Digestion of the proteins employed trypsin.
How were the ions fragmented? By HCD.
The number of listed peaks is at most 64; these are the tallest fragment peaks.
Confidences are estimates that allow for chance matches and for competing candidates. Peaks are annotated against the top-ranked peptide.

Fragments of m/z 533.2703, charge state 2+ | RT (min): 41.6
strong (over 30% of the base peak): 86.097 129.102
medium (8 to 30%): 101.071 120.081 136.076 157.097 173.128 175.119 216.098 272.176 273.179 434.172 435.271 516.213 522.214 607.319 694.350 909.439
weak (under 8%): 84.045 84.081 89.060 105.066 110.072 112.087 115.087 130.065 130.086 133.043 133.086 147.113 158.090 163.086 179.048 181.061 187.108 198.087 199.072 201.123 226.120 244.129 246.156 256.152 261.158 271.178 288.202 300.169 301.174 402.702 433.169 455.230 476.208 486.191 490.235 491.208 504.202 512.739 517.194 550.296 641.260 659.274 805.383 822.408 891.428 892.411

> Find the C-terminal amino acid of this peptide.
Arginine, R.

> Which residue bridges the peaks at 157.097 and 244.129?
The gap equals 87.032 and corresponds to serine (S), which has a residue mass of 87.032.

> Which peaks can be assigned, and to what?
a1	129.102
imm L/I	86.097
b1	157.097
y6	694.350
y1	175.119
imm F	120.081
y8	909.439
y3	435.271
y5	607.319
imm Q	101.071
int(SQ)	216.098
y7-18^2	402.702
imm Q-17	84.045
y7-17	805.383
y7	822.408
y2	288.202
y1-17	158.090
b8	891.428
imm R-17	112.087
b2-18	226.120
y2-17	271.178
y8-17	892.411
int(SQ-18)	198.087
y4	550.296
int(FL)	261.158
b2	244.129

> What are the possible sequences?
#1 [Carbamyl]-ISQSGDFLR [near certain]

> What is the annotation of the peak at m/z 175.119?
m/z 175.119 is due to y1, that is, the last residue (R), charge 1+.